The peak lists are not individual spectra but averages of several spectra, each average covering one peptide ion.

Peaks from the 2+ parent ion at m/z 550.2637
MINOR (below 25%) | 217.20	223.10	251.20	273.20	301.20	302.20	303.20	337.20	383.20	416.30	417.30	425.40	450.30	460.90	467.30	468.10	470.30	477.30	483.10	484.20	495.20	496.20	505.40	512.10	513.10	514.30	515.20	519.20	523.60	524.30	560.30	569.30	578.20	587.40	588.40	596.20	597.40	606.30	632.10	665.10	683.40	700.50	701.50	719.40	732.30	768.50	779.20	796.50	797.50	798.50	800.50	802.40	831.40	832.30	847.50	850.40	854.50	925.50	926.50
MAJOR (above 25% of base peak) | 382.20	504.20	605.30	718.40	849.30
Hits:
  SYMITSNGAR (0.99)
Calculated monoisotopic mass: 1098.5128 Da; Cleavages seen: 7 of 9; Protein match: Pyridoxal phosphate phosphatase YigL (yigL, P27848); Organism: Escherichia coli; Residues the ladder does not order: S1-Y2, G8-A9
Fragment assignments: {"303.20": "y3", "417.30": "y4", "504.20": "y5", "605.30": "y6", "718.40": "y7", "849.30": "y8", "425.40": "y8^2", "251.20": "b2", "382.20": "b3", "495.20": "b4", "596.20": "b5", "683.40": "b6", "797.50": "b7", "925.50": "b9", "587.40": "y6-H2O", "700.50": "y7-H2O", "831.40": "y8-H2O", "477.30": "b4-H2O", "578.20": "b5-H2O", "223.10": "a2", "467.30": "a4", "383.20": "b3 isotope", "496.20": "b4 isotope", "505.40": "y5 isotope", "606.30": "y6 isotope", "719.40": "y7 isotope", "798.50": "b7 isotope", "850.40": "y8 isotope"}

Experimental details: Origin (species): Escherichia coli. Spectra were acquired by CID fragmentation. Expect fragment mass errors of up to 0.5 m/z.